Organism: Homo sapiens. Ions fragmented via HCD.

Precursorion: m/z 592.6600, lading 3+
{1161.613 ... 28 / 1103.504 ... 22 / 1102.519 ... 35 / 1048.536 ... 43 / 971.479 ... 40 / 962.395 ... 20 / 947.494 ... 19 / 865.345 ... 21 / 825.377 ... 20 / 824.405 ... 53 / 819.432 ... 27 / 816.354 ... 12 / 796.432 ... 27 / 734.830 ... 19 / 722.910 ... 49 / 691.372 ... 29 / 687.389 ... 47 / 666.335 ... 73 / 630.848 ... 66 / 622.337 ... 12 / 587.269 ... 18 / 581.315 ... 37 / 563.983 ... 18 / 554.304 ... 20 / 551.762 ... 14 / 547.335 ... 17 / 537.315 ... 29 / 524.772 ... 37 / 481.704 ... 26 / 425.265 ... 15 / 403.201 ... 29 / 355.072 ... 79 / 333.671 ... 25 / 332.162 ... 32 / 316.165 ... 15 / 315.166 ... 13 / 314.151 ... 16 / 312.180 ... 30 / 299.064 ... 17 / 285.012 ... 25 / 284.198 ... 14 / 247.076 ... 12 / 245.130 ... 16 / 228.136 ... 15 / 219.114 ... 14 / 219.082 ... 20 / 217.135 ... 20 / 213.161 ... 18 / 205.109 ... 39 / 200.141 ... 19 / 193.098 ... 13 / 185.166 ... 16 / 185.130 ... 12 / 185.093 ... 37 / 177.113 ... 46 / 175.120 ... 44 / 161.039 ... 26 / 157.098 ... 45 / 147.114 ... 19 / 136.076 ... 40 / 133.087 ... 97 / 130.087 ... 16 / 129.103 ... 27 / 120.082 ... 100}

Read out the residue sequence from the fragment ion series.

Since the precursor at m/z 592.6600 has charge 3+, its neutral mass is 1774.958 Da.

Reading from the C-terminal end, the y series starts at water plus a proton (19.018):
y1 175.120: +156.102 = R
y2 312.180: +137.060 = H
y3 425.265: +113.085 = L/I
y4 554.304: +129.039 = perhaps E
y5 691.372: +137.068 = H
y6 819.432: +128.060 = Q
y7 947.494: +128.062 = Q
y8 1048.536: +101.042 = T
y9 1161.613: +113.077 = L/I
Remainder from the last y ion to MH+: 614.35 = an open gap

We read the b series from the N-terminus, starting from a proton (1.007):
b2 185.093: +184.086 = a gap consistent with P + S
b3 332.162: +147.069 = F
b4 403.201: +71.039 = A

Joining the ladders at b 403.201 and y 1161.613: 212.16 = a gap consistent with L/I + V

Combined: <184.086>FA<212.16>LTQQH<129.039>LHR. These steps give only the mass of each gap. Any L could be I.

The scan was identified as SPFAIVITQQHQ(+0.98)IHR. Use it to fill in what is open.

184.086 = SP (calculated 184.085)
212.16 = IV (calculated 212.152)
129.039 = Q(+0.98) (calculated 129.043)
Peptide mass: 1774.948 Da (calculated).

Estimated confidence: 0.99
Peak labels: y1 (175.120); y2 (312.180); y3 (425.265); y4 (554.304); y5 (691.372); y6 (819.432); y7 (947.494); y8 (1048.536); y8(2+) (524.772); y9 (1161.613); y9(2+) (581.315); y10(2+) (630.848); y11(2+) (687.389); y12(2+) (722.910); b2 (185.093); b3 (332.162); b4 (403.201); y10-NH3(2+) (622.337); b3-H2O (314.151); a2 (157.098); internal AI (185.130); internal IV-CO (185.166); internal IV (213.161); internal PF-CO (217.135); internal FA (219.114); internal PF (245.130); internal AIV (284.198); internal PFA (316.165); Imm-F (120.082)